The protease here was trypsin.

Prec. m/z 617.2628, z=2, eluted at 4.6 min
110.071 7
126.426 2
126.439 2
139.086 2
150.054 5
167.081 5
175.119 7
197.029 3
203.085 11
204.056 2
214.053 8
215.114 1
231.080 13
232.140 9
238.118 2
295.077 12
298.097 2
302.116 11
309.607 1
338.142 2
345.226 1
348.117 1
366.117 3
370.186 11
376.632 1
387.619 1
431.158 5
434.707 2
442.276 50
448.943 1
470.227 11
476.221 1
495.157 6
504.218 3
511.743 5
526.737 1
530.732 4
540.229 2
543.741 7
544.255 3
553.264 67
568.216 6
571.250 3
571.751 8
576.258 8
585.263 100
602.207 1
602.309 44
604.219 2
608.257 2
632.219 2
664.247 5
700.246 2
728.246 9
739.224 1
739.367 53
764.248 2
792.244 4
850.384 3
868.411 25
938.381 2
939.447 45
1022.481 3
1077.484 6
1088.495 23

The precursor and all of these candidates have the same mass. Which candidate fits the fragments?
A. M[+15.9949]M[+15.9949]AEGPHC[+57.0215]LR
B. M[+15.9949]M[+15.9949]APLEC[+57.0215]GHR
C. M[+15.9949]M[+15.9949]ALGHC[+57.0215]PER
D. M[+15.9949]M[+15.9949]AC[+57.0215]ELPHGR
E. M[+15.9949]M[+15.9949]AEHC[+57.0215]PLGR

The peptide is M[+15.9949]M[+15.9949]AEHC[+57.0215]PLGR (E). The b and y ions that match come to 11 for A, 9 for B, 8 for C, 9 for D and 17 for E.

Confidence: firm, 99%
Fragment annotation: 175.119 (y1) | 232.140 (y2) | 345.226 (y3) | 442.276 (y4) | 602.309 (y5) | 739.367 (y6) | 370.186 (y6 2+) | 868.411 (y7) | 434.707 (y7 2+) | 939.447 (y8) | 470.227 (y8 2+) | 543.741 (y9 2+) | 295.077 (b2) | 366.117 (b3) | 495.157 (b4) | 632.219 (b5) | 792.244 (b6) | 215.114 (y2-NH3) | 1022.481 (y9-CH4SO) | 511.743 (y9-CH4SO 2+) | 231.080 (b2-CH4SO) | 302.116 (b3-CH4SO) | 431.158 (b4-CH4SO) | 568.216 (b5-CH4SO) | 728.246 (b6-CH4SO) | 387.619 (b6-H2O 2+) | 938.381 (b8-CH4SO) | 604.219 (a5) | 764.248 (a6) | 585.263 (precursor-CH4SO 2+) | 608.257 (precursor-H2O 2+) | 298.097 (int(HC[+57.0215])) | 110.071 (imm(H))